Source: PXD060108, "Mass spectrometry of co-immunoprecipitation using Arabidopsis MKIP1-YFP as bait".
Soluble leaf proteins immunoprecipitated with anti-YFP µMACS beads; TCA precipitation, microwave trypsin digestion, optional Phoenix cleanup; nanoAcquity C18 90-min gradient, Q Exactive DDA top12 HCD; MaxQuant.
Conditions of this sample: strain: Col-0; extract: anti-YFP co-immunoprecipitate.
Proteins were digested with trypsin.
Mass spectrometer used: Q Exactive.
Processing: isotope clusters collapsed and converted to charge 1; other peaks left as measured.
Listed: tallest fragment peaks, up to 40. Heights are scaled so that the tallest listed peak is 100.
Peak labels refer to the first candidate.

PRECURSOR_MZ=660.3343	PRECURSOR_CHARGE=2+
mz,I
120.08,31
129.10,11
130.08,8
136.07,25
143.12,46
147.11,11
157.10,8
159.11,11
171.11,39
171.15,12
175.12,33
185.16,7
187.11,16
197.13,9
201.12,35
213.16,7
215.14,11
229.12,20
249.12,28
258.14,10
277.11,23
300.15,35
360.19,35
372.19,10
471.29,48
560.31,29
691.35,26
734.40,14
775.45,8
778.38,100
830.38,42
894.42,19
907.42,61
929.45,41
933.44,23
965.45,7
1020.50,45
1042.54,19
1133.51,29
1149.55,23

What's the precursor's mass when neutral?
Take the m/z, subtract 1.00728, multiply what remains by 2, and you get 1318.654 Da.

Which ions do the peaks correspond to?
mz,ion
175.12,y1
360.19,y3
560.31,y5
691.35,y6
778.38,y7
907.42,y8
1020.50,y9
1149.55,y10
171.11,b2
300.15,b3
143.12,a2
201.12,SI internal
258.14,SIG internal

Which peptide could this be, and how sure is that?
GIELESMSIGQR
Match confidence: firm
Competing matches: none